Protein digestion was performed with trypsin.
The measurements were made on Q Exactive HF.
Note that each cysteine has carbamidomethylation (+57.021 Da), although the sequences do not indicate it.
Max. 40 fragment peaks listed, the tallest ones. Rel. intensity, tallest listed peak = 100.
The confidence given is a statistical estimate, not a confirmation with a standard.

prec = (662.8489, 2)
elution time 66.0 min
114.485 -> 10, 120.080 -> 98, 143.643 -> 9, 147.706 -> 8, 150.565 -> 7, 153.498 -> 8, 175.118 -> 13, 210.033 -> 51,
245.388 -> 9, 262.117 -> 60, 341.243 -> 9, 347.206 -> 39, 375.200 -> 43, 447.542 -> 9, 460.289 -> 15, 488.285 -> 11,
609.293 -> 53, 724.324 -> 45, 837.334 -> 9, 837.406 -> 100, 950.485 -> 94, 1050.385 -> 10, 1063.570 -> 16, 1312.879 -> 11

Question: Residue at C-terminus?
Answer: Arginine, i.e. R.

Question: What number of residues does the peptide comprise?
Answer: Residue count: 12.

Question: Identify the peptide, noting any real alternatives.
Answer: GGFILLDGETFR
ID confidence: 99%

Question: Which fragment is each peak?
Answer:
  120.080 imm. F
  175.118 y1
  262.117 b3
  347.206 a4
  375.200 b4
  460.289 a5
  488.285 b5
  609.293 y5
  724.324 y6
  837.406 y7
  950.485 y8
  1063.570 y9